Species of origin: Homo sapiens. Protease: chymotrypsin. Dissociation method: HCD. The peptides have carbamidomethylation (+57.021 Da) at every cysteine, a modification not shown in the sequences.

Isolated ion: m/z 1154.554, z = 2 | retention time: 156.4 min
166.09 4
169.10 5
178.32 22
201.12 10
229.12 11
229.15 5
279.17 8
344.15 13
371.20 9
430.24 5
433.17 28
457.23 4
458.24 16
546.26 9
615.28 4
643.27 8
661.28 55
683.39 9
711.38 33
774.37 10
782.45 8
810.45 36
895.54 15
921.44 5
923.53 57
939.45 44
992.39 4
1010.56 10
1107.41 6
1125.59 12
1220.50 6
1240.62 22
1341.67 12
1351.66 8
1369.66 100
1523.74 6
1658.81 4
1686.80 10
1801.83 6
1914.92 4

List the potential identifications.
(ac)-ATRSPGVVISDDEPGYDLDLF 99%

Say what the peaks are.
ion	m/z
b13	1369.66
b9	923.53
internal PGYDLD	661.28
y8	939.45
b8	810.45
b7	711.38
internal PGYD	433.17
b12	1240.62
b4	458.24
a9	895.54
internal DLD	344.15
a13	1341.67
b11	1125.59
internal DL	229.12
internal IS	201.12
b16	1686.80
b10	1010.56
internal PGYDL	546.26
a7	683.39
b3	371.20
a8	782.45
y2	279.17
b13-H2O	1351.66
b17	1801.83
b15	1523.74
y8-H2O	921.44
a4	430.24
b18	1914.92
a16	1658.81
y1	166.09
internal DLDL	457.23